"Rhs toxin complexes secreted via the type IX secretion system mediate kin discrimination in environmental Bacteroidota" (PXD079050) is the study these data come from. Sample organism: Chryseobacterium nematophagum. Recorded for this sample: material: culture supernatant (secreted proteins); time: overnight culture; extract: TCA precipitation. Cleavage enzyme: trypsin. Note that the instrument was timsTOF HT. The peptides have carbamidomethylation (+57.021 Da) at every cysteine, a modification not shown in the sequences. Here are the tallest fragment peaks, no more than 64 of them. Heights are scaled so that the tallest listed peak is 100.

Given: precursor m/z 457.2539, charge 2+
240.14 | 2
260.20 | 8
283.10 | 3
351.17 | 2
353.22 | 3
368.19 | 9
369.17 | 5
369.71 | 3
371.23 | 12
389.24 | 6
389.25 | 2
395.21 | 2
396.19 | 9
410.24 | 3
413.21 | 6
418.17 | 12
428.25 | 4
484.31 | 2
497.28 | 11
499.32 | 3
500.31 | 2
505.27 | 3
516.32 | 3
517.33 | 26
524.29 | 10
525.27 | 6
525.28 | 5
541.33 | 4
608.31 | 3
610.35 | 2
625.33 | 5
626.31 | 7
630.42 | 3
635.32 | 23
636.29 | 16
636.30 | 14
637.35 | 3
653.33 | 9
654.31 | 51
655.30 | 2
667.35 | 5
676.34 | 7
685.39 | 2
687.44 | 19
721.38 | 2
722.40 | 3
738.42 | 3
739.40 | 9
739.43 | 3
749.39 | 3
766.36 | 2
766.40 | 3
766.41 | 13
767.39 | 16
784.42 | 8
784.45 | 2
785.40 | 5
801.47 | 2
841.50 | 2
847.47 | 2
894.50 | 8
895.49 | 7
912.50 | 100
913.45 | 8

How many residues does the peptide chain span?
It contains 8 residues.

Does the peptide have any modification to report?
Yes, the peptide bears cyclisation to pyroglutamate on the N-terminus.

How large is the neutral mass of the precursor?
It is 912.493 Da, since (m/z − 1.00728) × 2 gives that value.

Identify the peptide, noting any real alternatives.
(pyro)-QDGLKELK - 99%

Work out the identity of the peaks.
y2 at 260.20 | y3-H2O at 371.23 | y3 at 389.24 | internal-GLKE at 428.25 | internal-LKEL at 484.31 | y4-H2O at 499.32 | y4-NH3 at 500.31 | y4 at 517.33 | b5 at 525.27 | y5 at 630.42 | b6-H2O at 636.30 | b6 at 654.31 | y6 at 687.44 | a7 at 739.40 | b7-H2O at 749.39 | b7 at 767.39 | y7-H2O at 784.45

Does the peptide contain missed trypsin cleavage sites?
Uncut after K5; total 1.